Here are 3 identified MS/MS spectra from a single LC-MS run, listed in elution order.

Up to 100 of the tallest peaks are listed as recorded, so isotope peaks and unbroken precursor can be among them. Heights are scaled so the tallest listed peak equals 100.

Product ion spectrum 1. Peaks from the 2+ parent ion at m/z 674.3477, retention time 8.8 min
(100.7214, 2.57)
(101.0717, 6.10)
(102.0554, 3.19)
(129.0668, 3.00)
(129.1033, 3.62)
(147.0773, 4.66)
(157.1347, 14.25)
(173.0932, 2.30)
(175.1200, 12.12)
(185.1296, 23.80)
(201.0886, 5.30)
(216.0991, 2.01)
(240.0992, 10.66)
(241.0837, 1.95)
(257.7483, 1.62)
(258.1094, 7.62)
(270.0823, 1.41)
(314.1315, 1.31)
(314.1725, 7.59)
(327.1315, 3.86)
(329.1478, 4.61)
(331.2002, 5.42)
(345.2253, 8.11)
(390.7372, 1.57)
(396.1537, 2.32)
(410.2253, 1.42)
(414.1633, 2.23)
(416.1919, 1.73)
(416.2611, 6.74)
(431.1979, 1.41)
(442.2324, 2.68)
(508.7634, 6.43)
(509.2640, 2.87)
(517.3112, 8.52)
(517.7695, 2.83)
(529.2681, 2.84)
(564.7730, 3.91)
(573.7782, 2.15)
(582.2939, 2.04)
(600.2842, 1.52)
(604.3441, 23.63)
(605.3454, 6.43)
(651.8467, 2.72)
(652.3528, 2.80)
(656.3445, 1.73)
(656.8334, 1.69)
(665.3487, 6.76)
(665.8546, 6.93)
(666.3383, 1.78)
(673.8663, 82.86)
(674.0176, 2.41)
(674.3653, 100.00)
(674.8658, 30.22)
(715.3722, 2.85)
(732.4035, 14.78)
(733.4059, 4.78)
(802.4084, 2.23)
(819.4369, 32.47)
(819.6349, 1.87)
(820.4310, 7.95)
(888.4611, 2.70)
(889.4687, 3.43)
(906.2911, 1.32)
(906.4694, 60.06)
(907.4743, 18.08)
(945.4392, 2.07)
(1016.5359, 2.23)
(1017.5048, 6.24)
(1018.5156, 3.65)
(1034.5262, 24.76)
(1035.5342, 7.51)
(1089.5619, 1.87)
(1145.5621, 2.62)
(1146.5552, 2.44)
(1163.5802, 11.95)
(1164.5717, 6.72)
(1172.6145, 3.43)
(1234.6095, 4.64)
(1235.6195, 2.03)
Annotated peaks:
- 101.0717: immonium Q
- 102.0554: immonium E
- 129.0668: internal AG
- 157.1347: a2
- 173.0932: internal TA
- 175.1200: y1
- 185.1296: b2
- 201.0886: internal AE
- 216.0991: internal QS
- 240.0992: internal EQ-H2O
- 258.1094: internal EQ
- 314.1725: b3
- 329.1478: internal AEQ
- 345.2253: y3
- 410.2253: y8 2+
- 416.2611: y4
- 442.2324: b4
- 508.7634: y10-H2O 2+
- 509.2640: y10-H2O 2+ isotope
- 517.3112: y5
- 517.7695: y10 2+
- 529.2681: b5
- 573.7782: y11-NH3 2+
- 582.2939: y11 2+
- 604.3441: y6
- 605.3454: y6 isotope
- 665.3487: parent-H2O 2+
- 665.8546: parent-H2O 2+ isotope
- 715.3722: y7-NH3
- 732.4035: y7
- 733.4059: y7 isotope
- 802.4084: y8-NH3
- 819.4369: y8
- 888.4611: y9-H2O
- 906.4694: y9
- 907.4743: y9 isotope
- 1017.5048: y10-NH3
- 1018.5156: y10-NH3 isotope
- 1034.5262: y10
- 1035.5342: y10 isotope
- 1145.5621: y11-H2O
- 1163.5802: y11
- 1234.6095: y12
- 1235.6195: y12 isotope
Matches:
  LAEQSSQSTAGIR, almost certain
Intensity explained: 57%; Bond coverage: 11 of 12; Protein's organism: Acididesulfobacillus acetoxydans

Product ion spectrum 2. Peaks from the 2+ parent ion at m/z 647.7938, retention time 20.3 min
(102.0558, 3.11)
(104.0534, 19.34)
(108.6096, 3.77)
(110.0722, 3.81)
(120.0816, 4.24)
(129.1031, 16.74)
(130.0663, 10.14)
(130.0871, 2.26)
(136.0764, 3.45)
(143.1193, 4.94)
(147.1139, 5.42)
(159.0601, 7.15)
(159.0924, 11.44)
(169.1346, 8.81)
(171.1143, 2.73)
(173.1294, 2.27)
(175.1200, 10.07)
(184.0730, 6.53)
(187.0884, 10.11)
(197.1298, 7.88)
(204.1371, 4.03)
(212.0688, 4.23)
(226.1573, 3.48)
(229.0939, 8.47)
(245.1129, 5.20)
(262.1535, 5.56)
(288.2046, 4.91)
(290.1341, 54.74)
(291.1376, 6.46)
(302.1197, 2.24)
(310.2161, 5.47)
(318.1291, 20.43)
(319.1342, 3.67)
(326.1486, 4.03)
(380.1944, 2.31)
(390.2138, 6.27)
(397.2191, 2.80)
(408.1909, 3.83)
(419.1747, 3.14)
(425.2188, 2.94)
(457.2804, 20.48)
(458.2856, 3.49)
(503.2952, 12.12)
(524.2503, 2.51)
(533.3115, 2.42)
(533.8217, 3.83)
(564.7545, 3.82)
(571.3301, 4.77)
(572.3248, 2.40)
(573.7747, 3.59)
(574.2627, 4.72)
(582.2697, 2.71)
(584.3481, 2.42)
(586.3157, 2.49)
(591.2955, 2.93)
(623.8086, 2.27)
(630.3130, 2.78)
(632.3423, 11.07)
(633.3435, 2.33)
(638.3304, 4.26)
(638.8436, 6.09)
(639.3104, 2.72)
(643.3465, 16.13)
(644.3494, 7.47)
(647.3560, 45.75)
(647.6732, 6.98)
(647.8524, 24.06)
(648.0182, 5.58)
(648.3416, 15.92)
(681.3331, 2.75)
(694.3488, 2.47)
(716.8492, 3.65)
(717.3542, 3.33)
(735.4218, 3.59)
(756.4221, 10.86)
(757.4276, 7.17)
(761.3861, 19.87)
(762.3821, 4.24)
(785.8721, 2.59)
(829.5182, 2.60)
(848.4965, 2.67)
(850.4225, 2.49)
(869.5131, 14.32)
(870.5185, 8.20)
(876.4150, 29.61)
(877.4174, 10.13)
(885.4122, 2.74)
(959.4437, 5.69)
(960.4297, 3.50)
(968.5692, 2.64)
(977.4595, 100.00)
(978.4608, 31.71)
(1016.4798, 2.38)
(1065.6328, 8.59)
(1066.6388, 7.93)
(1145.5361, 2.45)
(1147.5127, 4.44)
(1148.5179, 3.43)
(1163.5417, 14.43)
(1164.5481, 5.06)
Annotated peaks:
- 102.0558: immonium E
- 104.0534: immonium M
- 159.0924: immonium W
- 175.1200: y1
- 262.1535: y2
- 290.1341: a2
- 291.1376: a2 isotope
- 318.1291: b2
- 319.1342: b2 isotope
- 390.2138: y3
- 419.1747: b3
- 503.2952: y4
- 582.2697: y9 2+
- 632.3423: y5
- 633.3435: y5 isotope
- 761.3861: y6
- 876.4150: y7
- 877.4174: y7 isotope
- 959.4437: y8-H2O
- 960.4297: y8-NH3
- 977.4595: y8
- 978.4608: y8 isotope
- 1145.5361: y9-H2O
- 1163.5417: y9
- 1164.5481: y9 isotope
Matches:
  MWTDEEIQSR, almost certain
Intensity explained: 46%; Bond coverage: 9 of 9; Protein's organism: Acididesulfobacillus acetoxydans
Probable second peptide in the scan: NNPVLIGEPGVGK/2 at m/z 647.37, with y1 147.1139, y2 204.1371, b2 229.0939, b3 326.1486, b4 425.2188, y5 457.2804, y7 643.3465, y9 869.5131, y11 1065.6328

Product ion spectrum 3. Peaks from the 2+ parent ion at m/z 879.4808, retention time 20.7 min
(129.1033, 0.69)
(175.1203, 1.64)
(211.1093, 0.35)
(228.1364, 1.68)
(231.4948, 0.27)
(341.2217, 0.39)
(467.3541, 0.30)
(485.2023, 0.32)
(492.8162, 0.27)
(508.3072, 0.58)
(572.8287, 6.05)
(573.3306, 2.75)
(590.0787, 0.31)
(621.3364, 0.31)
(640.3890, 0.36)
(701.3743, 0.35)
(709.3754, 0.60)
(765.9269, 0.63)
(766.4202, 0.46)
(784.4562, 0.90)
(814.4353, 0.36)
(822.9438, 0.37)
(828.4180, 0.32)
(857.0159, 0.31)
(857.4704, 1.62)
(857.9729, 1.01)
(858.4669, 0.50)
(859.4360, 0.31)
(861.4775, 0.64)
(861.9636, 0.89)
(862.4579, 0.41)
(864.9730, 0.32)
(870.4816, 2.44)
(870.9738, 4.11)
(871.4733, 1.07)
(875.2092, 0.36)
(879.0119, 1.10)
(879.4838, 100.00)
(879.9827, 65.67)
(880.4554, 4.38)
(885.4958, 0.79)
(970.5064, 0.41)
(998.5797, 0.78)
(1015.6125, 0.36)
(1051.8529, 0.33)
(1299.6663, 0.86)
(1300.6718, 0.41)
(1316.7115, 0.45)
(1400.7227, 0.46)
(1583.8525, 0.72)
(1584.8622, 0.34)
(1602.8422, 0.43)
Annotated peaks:
- 175.1203: y1
- 211.1093: b2-NH3
- 228.1364: b2
- 341.2217: b3
- 508.3072: y9 2+
- 572.8287: y10 2+
- 573.3306: y10 2+ isotope
- 621.3364: y11-H2O 2+
- 640.3890: y5-NH3
- 709.3754: y13 2+
- 765.9269: y14 2+
- 784.4562: y7-NH3
- 814.4353: y15-NH3 2+
- 822.9438: y15 2+
- 870.4816: parent-H2O 2+
- 870.9738: parent-NH3 2+
- 871.4733: parent-NH3 2+ isotope
- 879.4838: parent 2+
- 879.9827: parent 2+ isotope
- 885.4958: y8-NH3
- 998.5797: y9-NH3
- 1015.6125: y9
- 1299.6663: y12-NH3
- 1300.6718: y12-NH3 isotope
- 1316.7115: y12
- 1400.7227: y13-NH3
- 1583.8525: b15
- 1584.8622: b15 isotope
Matches:
  LNLTGDELTGSNIVRR, highly likely
Intensity explained: 92%; Bond coverage: 7 of 15; Protein's organism: Acididesulfobacillus acetoxydans

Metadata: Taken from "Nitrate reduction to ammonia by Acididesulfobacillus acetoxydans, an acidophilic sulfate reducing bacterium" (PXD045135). Taxonomy: Acididesulfobacillus acetoxydans. Sample details: strain: DSM 29876; material: cells; medium: anoxic basal medium with glycerol and yeast extract; time: mid-exponential phase; treatment: sulfate as electron acceptor (20 mM sulfate). enzyme=trypsin. Fragmentation was carried out by HCD, with Orbitrap Exploris 480 as the instrument.